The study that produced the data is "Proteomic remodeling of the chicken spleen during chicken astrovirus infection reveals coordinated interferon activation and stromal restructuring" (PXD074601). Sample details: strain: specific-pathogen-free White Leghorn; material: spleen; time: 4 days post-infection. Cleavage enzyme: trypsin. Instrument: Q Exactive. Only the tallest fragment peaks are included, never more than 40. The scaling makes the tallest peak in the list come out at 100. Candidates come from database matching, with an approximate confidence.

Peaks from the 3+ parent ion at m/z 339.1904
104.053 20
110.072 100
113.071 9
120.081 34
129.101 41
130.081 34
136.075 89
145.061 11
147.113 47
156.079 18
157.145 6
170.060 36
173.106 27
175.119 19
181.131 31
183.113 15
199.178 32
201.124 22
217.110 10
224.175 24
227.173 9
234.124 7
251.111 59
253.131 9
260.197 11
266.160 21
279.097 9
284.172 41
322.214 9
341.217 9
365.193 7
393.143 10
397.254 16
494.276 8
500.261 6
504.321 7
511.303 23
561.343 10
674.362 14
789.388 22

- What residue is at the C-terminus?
  K = lysine.

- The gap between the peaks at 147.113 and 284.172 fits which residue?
  Peak-to-peak difference 137.059; matches histidine (H), residue mass 137.059.

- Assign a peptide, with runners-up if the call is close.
  #1 LLDYNLHK (confidence 99%)

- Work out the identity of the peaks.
  immonium H (110.072) | y(1)-H2O (129.101) | immonium Y (136.075) | y(1) (147.113) | a(2) (199.178) | b(2) (227.173) | y(2)-H2O (266.160) | internal DY (279.097) | y(2) (284.172) | internal NLH (365.193) | internal DYN (393.143) | y(3) (397.254) | y(4)-NH3 (494.276) | y(4) (511.303) | y(5) (674.362) | y(6) (789.388)

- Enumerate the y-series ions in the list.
  y1, y2, y3, y4, y5 and y6.

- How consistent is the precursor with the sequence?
  The calculated m/z comes out at 339.1906, for an error of -0.5 ppm.

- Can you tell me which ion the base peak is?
  You are looking at immonium H at m/z 110.072, which corresponds to the immonium ion of histidine.

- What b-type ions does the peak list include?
  b2.